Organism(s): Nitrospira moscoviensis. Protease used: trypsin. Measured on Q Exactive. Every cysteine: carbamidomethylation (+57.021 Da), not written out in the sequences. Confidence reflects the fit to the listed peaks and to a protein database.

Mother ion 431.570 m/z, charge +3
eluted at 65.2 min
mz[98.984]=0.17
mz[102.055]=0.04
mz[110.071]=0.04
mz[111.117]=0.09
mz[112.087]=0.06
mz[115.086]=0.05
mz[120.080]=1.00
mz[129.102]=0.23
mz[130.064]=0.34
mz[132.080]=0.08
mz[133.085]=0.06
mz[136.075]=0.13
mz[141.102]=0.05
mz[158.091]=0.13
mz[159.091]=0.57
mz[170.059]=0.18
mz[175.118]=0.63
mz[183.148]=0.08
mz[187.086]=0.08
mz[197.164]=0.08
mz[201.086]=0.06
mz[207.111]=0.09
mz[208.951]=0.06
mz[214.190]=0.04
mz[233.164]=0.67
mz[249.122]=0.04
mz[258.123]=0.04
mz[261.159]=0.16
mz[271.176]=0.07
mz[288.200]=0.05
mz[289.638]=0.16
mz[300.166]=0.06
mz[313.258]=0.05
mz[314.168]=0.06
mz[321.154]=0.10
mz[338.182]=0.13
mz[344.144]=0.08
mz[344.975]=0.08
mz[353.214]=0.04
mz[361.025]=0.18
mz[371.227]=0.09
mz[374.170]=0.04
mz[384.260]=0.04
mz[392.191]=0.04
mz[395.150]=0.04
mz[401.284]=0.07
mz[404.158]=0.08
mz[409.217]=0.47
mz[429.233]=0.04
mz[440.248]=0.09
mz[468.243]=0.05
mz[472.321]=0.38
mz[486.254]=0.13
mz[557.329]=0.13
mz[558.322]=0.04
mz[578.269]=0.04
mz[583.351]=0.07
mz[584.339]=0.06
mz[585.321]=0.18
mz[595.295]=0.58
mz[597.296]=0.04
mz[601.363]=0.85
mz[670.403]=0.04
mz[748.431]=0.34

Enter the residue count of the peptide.
10 residues.

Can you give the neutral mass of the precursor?
It comes to 1291.688 Da, via (m/z − 1.00728) × 3.

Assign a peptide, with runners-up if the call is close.
- KIEDVLWAYR (confidence 99%)

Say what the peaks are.
y1 at 175.118; y2 at 338.182; y3 at 409.217; y4 at 595.295; b3 at 371.227; b4 at 486.254; b5 at 585.321; y1-NH3 at 158.091; y2-NH3 at 321.154; y3-NH3 at 392.191; y4-NH3 at 578.269; y4-NH3++ at 289.638; b3-H2O at 353.214; b4-H2O at 468.243; a2 at 214.190; a5 at 557.329; internal EDV at 344.144; immonium E at 102.055; immonium R-NH3 at 112.087; immonium Y at 136.075; immonium W at 159.091

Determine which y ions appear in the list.
y1, y2, y3 and y4.

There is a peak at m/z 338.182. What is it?
Peak at m/z 338.182, assigned y2: the last 2 residues (YR), charge 1+.